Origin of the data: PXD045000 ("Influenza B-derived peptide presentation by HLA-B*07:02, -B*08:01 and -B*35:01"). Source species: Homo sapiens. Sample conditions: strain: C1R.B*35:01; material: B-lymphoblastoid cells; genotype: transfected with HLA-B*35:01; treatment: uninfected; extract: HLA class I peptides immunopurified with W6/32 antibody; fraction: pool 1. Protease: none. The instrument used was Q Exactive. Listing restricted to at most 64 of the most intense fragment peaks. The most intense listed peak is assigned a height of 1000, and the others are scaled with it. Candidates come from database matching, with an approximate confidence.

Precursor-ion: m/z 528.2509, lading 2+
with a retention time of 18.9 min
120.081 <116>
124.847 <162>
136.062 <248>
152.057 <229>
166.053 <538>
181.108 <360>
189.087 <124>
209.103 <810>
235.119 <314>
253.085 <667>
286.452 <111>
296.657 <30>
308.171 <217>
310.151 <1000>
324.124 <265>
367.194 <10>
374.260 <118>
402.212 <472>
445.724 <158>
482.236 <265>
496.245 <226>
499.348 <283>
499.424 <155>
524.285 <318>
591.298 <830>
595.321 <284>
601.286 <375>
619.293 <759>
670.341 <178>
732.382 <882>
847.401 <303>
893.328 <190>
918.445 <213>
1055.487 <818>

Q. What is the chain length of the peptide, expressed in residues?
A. 10 residues in total.

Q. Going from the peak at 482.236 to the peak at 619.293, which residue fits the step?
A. It works out to 137.057, which fits histidine (H) (residue mass 137.059).

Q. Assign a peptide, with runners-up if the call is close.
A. HAVSSHIASM[Oxidation]
Est. probability: 99%

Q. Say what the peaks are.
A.
  166.053 y1
  181.108 a2
  189.087 y2-CH4SO
  209.103 b2
  253.085 y2
  308.171 b3
  310.151 b6++
  324.124 y3
  402.212 b8++
  445.724 b9++
  482.236 b5
  591.298 a6
  601.286 b6-H2O
  619.293 b6
  732.382 b7
  847.401 y8
  918.445 y9
  1055.487 parent

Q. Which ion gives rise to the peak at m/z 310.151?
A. m/z 310.151 is due to b6++, that is, the first 6 residues (HAVSSH), charge 2+.